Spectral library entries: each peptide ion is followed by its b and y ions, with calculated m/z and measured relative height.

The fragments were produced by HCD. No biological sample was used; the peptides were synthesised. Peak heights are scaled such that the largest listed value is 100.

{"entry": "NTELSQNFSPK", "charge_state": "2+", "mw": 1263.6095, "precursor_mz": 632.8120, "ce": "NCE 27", "peakList": {"147.113": [5, "y1"], "216.098": [88, "b2"], "244.166": [31, "y2"], "331.198": [30, "y3"], "345.140": [33, "b3"], "404.203": [2, "y7++"], "458.225": [10, "b4"], "460.745": [3, "y8++"], "478.266": [8, "y4"], "525.267": [1, "y9++"], "545.257": [3, "b5"], "575.791": [4, "y10++"], "592.309": [17, "y5"], "720.367": [19, "y6"], "787.358": [2, "b7"], "807.400": [100, "y7"], "920.484": [79, "y8"], "934.427": [2, "b8"], "1021.458": [1, "b9"], "1049.526": [65, "y9"], "1150.574": [2, "y10"]}}

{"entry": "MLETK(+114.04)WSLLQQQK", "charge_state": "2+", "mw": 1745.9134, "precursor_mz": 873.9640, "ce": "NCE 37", "peakList": {"147.113": [33, "y1"], "245.132": [78, "b2"], "275.171": [42, "y2"], "374.174": [37, "b3"], "403.230": [19, "y3"], "475.222": [13, "b4"], "531.289": [53, "y4"], "644.373": [59, "y5"], "757.457": [37, "y6"], "844.489": [100, "y7"], "1030.568": [79, "y8"]}}

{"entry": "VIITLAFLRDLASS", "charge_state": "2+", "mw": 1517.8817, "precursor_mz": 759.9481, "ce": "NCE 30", "peakList": {"106.050": [9, "y1"], "193.082": [38, "y2"], "213.160": [100, "b2"], "326.244": [23, "b3"], "427.292": [18, "b4"], "514.337": [11, "b9++"], "628.392": [13, "b11++"], "648.331": [35, "y6"], "761.415": [21, "y7"], "908.484": [69, "y8"], "979.521": [91, "y9"], "1092.605": [48, "y10"], "1142.693": [24, "b10"], "1193.652": [57, "y11"], "1306.737": [23, "y12"], "1326.814": [14, "b12"]}}

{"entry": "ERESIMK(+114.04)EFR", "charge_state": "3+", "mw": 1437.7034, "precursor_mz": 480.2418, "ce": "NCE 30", "peakList": {"175.119": [19, "y1"], "251.616": [2, "b4++"], "286.151": [3, "b2"], "322.187": [49, "y2"], "347.188": [10, "y4++"], "412.708": [21, "y5++"], "415.194": [5, "b3"], "451.230": [81, "y3"], "494.748": [3, "b7++"], "502.226": [60, "b4"], "615.310": [100, "b5"], "655.338": [1, "y9++"], "693.368": [72, "y4"], "746.350": [38, "b6"], "824.408": [39, "y5"]}}

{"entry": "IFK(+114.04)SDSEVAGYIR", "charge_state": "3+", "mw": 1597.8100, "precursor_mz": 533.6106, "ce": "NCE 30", "peakList": {"175.119": [7, "y1"], "261.160": [7, "b2"], "288.203": [4, "y2"], "290.166": [3, "y5++"], "339.700": [3, "y6++"], "451.266": [9, "y3"], "461.219": [5, "b7++"], "503.298": [5, "b3"], "508.288": [76, "y4"], "579.325": [100, "y5"], "669.836": [9, "y11++"], "678.393": [26, "y6"], "705.357": [2, "b5"], "743.370": [5, "y12++"], "792.389": [4, "b6"], "807.436": [3, "y7"], "894.468": [5, "y8"], "921.431": [32, "b7"], "1009.495": [2, "y9"], "1020.500": [4, "b8"], "1096.527": [5, "y10"]}}

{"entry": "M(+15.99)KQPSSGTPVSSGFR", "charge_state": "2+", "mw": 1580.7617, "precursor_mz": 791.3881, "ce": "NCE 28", "peakList": {"175.119": [2, "y1"], "276.138": [27, "b2"], "322.187": [3, "y2"], "404.196": [45, "b3"], "466.241": [2, "y4"], "553.273": [2, "y5"], "589.794": [2, "y12++"], "653.823": [3, "y13++"], "675.313": [2, "b6"], "749.394": [12, "y7"], "833.382": [4, "b8"], "907.463": [7, "y9"], "994.495": [5, "y10"], "1081.527": [2, "y11"], "1178.580": [100, "y12"], "1306.639": [12, "y13"]}}

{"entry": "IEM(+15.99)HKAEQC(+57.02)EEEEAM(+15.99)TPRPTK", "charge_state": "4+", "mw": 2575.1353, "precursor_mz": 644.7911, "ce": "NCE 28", "peakList": {"147.113": [31, "y1"], "243.134": [46, "b2"], "299.687": [23, "y5++"], "459.247": [23, "y8++"], "531.901": [23, "y13+++"], "572.250": [38, "b9++"], "588.290": [38, "y10++"], "598.367": [100, "y5"], "636.771": [38, "b10++"], "641.280": [23, "y16+++"], "652.811": [46, "y11++"], "683.979": [15, "y17+++"], "699.415": [46, "y6"], "701.292": [31, "b11++"], "717.332": [46, "y12++"], "729.665": [46, "y18+++"], "765.814": [62, "b12++"], "778.677": [100, "y19+++"], "797.348": [54, "y13++"], "810.684": [38, "b20+++"], "830.335": [62, "b13++"], "865.853": [46, "b14++"], "961.417": [23, "y16++"]}}

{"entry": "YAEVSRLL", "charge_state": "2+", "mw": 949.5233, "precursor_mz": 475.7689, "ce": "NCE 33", "peakList": {"132.102": [7, "y1"], "235.108": [35, "b2"], "245.186": [2, "y2"], "364.150": [9, "b3"], "401.287": [3, "y3"], "488.319": [35, "y4"], "587.388": [46, "y5"], "706.352": [3, "b6"], "716.430": [100, "y6"], "787.467": [69, "y7"], "819.436": [2, "b7"]}}

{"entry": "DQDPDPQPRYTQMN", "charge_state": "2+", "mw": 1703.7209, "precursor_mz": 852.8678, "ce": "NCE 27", "peakList": {"133.061": [34, "y1"], "244.093": [51, "b2"], "264.101": [34, "y2"], "359.120": [80, "b3"], "392.160": [7, "y3"], "456.173": [3, "b4"], "493.208": [4, "y4"], "567.772": [48, "y9++"], "571.199": [19, "b5"], "625.285": [3, "y10++"], "656.271": [3, "y5"], "657.291": [3, "b11++"], "668.252": [3, "b6"], "673.812": [100, "y11++"], "721.321": [23, "b12++"], "731.325": [21, "y12++"], "786.841": [21, "b13++"], "796.311": [19, "b7"], "812.372": [4, "y6"], "909.425": [74, "y7"], "1037.483": [5, "y8"], "1049.465": [4, "b9"], "1134.536": [82, "y9"], "1212.528": [5, "b10"], "1249.563": [6, "y10"], "1313.576": [6, "b11"], "1346.616": [27, "y11"], "1441.634": [8, "b12"], "1461.643": [5, "y12"]}}